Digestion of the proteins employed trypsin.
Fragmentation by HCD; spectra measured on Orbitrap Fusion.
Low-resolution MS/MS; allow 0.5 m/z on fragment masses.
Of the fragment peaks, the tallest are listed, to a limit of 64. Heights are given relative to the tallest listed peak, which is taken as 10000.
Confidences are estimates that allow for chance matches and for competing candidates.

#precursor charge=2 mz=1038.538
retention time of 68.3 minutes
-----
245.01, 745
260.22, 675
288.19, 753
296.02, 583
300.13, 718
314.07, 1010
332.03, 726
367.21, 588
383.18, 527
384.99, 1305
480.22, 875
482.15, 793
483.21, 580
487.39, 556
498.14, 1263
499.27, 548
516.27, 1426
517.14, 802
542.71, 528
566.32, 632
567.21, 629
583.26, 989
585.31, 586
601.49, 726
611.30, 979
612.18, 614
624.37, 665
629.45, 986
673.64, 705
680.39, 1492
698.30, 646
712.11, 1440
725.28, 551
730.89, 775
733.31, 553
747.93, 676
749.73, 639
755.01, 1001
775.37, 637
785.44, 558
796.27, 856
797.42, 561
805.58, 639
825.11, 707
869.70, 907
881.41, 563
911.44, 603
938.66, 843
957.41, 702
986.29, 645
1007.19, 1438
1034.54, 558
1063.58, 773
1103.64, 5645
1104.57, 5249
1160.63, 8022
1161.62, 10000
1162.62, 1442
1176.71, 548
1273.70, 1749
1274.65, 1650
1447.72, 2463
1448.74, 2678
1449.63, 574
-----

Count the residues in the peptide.
The peptide is 19 residues long.

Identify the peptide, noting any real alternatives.
LADESIC(pam)IGPPLATNSYLK - probable

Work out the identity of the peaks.
y2 at 260.22, b3 at 300.13, b5-H2O at 498.14, b5-H2O 13C at 499.27, b5 at 516.27, b6-H2O at 611.30, y5 at 624.37, b6 at 629.45, y6 at 725.28, a7 at 775.37, b7-H2O at 785.44, y7 at 796.27, y7 13C at 797.42, y10 at 1103.64, y11 at 1160.63, y12 at 1273.70, y12 13C at 1274.65, y13 at 1447.72, y13 13C at 1448.74